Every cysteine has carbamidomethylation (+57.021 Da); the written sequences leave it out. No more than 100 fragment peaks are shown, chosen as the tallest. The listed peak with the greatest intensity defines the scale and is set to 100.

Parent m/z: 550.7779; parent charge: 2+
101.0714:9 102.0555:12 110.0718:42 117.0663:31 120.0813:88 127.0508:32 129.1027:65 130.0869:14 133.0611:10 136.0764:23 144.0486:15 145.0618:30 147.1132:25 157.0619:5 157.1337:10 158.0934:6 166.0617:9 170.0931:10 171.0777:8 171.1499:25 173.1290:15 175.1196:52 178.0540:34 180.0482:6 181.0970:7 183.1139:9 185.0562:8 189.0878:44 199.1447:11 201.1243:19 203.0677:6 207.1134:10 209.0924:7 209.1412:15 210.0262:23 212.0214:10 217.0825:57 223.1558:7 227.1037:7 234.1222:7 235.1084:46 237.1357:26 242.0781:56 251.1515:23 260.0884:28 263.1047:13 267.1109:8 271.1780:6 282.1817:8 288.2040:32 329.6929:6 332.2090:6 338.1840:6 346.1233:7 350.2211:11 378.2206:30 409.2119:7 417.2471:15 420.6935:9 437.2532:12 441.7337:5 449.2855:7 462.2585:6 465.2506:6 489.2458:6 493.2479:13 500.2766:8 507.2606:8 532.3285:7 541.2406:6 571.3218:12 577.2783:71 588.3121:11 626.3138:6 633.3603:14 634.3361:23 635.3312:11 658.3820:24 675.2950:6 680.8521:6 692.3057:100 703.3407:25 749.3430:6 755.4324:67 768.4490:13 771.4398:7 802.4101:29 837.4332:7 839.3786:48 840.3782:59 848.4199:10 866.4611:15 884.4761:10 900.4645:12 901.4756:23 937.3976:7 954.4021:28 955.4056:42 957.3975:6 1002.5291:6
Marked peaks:
ion	m/z
y1 +K	147.1132
y4 +DLS	462.2585
y6 +PV	658.3820
y6++	329.6929
y7 +P	755.4324
y7++	378.2206
y8 +E	884.4761
y9++ +Q[+0.9840]	507.2606
b2 +SQ[+0.9840]	217.0825
b3 +E	346.1233
y1-H2O	129.1027
y1-NH3	130.0869
y8-H2O	866.4611
a2	189.0878
imm(E)	102.0555
Peptide: SQ[+0.9840]EPPVDLSK
Chance of being right: 0.99
Formula: C47H77N11O19; Precursor mass error: +1.4 ppm; Backbone bonds with an ion: 6 of 9; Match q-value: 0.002; Neutral mass: 1099.541 Da

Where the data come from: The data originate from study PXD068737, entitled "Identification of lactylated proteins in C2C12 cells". Sampled organism(s): Mus musculus. The study examines a lactate-responsive subtype of mitochondria-derived vesicles in mouse C2C12 muscle cells. Cells treated with lactate were lysed and lactylated proteins were enriched by immunoprecipitation with an anti-lactyl-lysine antibody and identified by LC-MS/MS. A single immunoprecipitation run is deposited. Conditions of this sample: strain: C2C12; material: cells; treatment: lactate; dose: 50 mM; extract: anti-lactyl-lysine immunoprecipitation. Protease for the digest: trypsin. Mass spectrometer: Orbitrap Exploris 480. Fragmentation method: HCD.